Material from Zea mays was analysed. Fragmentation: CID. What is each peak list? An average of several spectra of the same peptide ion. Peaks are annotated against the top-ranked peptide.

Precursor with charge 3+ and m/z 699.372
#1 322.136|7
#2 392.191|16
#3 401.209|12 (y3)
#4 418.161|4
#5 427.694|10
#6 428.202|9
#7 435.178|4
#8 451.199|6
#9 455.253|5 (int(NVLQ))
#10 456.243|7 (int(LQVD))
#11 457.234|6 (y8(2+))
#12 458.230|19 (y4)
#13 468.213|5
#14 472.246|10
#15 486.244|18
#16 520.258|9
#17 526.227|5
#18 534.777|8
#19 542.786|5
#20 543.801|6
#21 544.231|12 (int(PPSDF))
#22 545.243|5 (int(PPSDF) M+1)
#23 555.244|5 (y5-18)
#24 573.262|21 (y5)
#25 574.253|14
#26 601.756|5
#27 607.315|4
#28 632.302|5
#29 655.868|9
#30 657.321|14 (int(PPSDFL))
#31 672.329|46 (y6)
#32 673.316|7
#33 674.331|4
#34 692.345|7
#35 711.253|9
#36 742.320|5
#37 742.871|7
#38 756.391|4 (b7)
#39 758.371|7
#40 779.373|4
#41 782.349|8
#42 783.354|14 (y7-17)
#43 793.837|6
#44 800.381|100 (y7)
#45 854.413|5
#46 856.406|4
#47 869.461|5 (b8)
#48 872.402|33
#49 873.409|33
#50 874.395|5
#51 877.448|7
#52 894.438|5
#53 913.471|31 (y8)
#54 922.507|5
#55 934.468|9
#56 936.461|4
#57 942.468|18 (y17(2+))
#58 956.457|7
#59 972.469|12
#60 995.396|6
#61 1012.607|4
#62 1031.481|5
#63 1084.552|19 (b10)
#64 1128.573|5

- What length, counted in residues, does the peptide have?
  A total of 19 residues.

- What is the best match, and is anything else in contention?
  LVPPSDFLTNVLQVDGPER, secure, 99%

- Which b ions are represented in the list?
  b7, b8 and b10.